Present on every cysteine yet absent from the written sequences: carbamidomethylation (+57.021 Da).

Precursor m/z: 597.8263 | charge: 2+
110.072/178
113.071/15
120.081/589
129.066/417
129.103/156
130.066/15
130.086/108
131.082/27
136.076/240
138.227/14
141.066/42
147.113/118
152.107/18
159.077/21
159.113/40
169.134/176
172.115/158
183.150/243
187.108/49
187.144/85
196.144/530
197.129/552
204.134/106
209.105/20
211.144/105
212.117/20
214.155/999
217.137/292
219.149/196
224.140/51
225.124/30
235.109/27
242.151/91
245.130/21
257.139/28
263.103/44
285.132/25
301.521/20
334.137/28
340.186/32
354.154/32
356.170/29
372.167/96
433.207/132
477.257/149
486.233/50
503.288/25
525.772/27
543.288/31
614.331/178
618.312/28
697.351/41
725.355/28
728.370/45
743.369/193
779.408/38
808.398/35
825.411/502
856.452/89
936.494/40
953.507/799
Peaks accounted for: nothing assigned
Plausible peptides: no peptide assigned

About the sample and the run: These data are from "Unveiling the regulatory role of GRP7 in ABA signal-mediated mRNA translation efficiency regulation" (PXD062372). This sample is of Arabidopsis thaliana origin. Recorded for this sample: material: seedlings, 3 days old; strain: Col-0; genotype: pACTIN2::FLAG-eL18y transgenic; extract: anti-FLAG immunoprecipitate; method: in-gel digest, nanoLC-MS/MS Q Exactive. The proteins were cleaved with trypsin. Fragmentation by HCD.